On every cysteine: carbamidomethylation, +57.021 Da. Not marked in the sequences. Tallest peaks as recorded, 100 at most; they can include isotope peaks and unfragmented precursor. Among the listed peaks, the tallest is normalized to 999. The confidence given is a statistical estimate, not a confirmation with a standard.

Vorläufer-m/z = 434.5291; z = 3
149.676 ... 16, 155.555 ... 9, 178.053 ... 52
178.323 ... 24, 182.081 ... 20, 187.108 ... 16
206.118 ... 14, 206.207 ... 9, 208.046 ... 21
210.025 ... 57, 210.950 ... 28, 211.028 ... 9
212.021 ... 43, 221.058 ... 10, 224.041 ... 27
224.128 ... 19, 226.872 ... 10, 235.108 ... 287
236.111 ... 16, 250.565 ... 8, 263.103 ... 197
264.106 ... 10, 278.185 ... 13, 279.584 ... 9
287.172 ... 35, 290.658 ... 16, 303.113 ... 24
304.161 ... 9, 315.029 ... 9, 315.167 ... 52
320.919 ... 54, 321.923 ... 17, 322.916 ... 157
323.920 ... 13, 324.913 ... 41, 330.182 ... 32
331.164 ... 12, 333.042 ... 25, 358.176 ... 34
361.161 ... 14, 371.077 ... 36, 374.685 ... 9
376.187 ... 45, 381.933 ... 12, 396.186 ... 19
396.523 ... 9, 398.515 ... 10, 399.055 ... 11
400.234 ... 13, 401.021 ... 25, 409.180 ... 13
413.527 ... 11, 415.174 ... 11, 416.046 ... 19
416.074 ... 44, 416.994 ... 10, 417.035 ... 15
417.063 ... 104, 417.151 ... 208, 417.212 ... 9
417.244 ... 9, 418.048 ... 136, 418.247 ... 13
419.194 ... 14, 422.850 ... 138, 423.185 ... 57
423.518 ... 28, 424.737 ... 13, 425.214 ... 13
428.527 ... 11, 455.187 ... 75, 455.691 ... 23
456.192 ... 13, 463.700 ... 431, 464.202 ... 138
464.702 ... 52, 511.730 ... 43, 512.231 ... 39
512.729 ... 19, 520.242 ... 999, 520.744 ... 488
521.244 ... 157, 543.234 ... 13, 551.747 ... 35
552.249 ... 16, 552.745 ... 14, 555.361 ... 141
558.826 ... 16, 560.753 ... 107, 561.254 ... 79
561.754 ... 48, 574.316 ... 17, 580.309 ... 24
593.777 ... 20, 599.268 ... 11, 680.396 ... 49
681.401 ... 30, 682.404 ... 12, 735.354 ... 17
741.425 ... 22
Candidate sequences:
1. DFLPNHHMQY: very high
Chemical formula: C59H80N16O16S; Backbone bonds with an ion: 5 of 9; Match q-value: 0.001; Measured neutral mass: 1300.565 Da; Order not fixed by the main ion series: N5-Q9
What each peak is: 520.242 (y8++); 520.744 (y8++ 13C); 463.700 (y7++); 235.108 (a2); 263.103 (b2); 521.244 (y8++ 13C2); 464.202 (y7++ 13C); 560.753 (b9++); 561.254 (b9++ 13C); 455.187 (y7-NH3++); 464.702 (y7++ 13C2); 561.754 (b9++ 13C2); 376.187 (b3); 511.730 (y8-NH3++); 512.231 (y8-NH3++ 13C); 551.747 (b9-H2O++); 358.176 (b3-H2O); 455.691 (y7-NH3++ 13C); 182.081 (y1); 593.777 (y9++); 396.186 (y9+++); 512.729 (y8-NH3++ 13C2); 552.249 (b9-H2O++ 13C); 236.111 (a2 13C); 456.192 (y7-NH3++ 13C2); 415.174 (y6++); 428.527 (parent-H2O+++); 264.106 (b2 13C); 396.523 (y9+++ 13C)

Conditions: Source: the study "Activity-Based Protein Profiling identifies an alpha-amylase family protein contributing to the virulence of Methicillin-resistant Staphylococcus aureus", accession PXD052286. Taxon: Staphylococcus aureus. Sample conditions: strain: USA300 JE2; material: cells; medium: tryptic soy agar with 100 mM MgCl2; time: 24 h growth; extract: streptavidin enrichment of probe-labelled proteins. The peptides come from proteins digested with trypsin. The measurements used LTQ Orbitrap as the mass spectrometer and CID for fragmentation.